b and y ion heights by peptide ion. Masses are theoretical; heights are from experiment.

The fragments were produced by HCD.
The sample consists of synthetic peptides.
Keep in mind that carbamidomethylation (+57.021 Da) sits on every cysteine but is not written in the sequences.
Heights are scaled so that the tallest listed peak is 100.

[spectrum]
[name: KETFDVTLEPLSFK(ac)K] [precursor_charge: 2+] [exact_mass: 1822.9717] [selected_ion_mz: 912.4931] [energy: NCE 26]
MZ,Intensity,label
147.113,14.0,y1
258.145,9.0,b2
317.218,30.0,y2
464.287,12.0,y3
551.319,24.0,y4
621.288,12.0,b5
720.356,42.0,b6
761.456,100.0,y6
839.440,10.0,b14++
890.498,49.0,y7
1003.582,26.0,y8
1063.531,56.0,b9
1104.630,88.0,y9
1203.698,13.0,y10
1273.667,10.0,b11
1318.725,32.0,y11
1465.794,27.0,y12
1566.841,14.0,y13

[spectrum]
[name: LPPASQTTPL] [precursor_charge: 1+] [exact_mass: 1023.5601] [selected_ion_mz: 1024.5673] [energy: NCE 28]
MZ,Intensity,label
211.144,9.0,b2
229.155,7.0,y2
308.197,3.0,b3
330.202,3.0,y3
379.234,6.0,b4
466.266,6.0,b5
559.309,2.0,y5
594.325,20.0,b6
646.341,2.0,y6
695.372,20.0,b7
796.420,100.0,b8
814.430,11.0,y8
893.473,5.0,b9
911.483,44.0,y9

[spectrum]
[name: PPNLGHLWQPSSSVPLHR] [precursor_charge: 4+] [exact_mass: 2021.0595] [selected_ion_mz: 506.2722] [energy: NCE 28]
MZ,Intensity,label
175.119,6.0,y1
261.661,50.0,y4++
308.664,2.0,b6++
311.195,1.0,y5++
312.178,10.0,y2
365.206,1.0,b7++
425.262,12.0,y3
458.245,5.0,b8++
490.270,6.0,y9++
522.315,100.0,y4
570.801,3.0,b10++
614.317,8.0,b11++
616.320,6.0,b6
621.383,2.0,y5
657.833,4.0,b12++
701.349,6.0,b13++
708.415,3.0,y6
729.404,6.0,b7
795.447,4.0,y7
882.479,2.0,y8
915.484,6.0,b8
979.532,2.0,y9
1043.542,16.0,b9

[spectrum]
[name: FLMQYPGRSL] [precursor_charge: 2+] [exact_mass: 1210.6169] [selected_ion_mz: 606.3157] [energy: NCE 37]
MZ,Intensity,label
132.102,2.0,y1
219.134,2.0,y2
261.160,38.0,b2
265.158,4.0,y5++
375.235,2.0,y3
392.200,3.0,b3
432.257,6.0,y4
520.259,2.0,b4
529.309,100.0,y5
692.373,59.0,y6
820.431,41.0,y7
951.472,56.0,y8
1064.556,6.0,y9

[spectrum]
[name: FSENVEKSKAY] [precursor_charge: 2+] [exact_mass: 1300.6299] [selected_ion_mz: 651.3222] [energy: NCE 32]
MZ,Intensity,label
182.081,71.0,y1
235.108,75.0,b2
253.118,56.0,y2
364.150,12.0,b3
381.213,28.0,y3
412.729,4.0,y7++
468.245,42.0,y4
469.751,19.0,y8++
478.193,32.0,b4
525.267,42.0,b9++
534.272,38.0,y9++
560.785,60.0,b10++
577.262,31.0,b5
577.788,64.0,y10++
596.340,55.0,y5
706.304,9.0,b6
725.383,100.0,y6
824.451,38.0,y7
921.431,28.0,b8
938.494,60.0,y8
1049.526,36.0,b9
1067.537,42.0,y9
1120.563,8.0,b10
1154.569,29.0,y10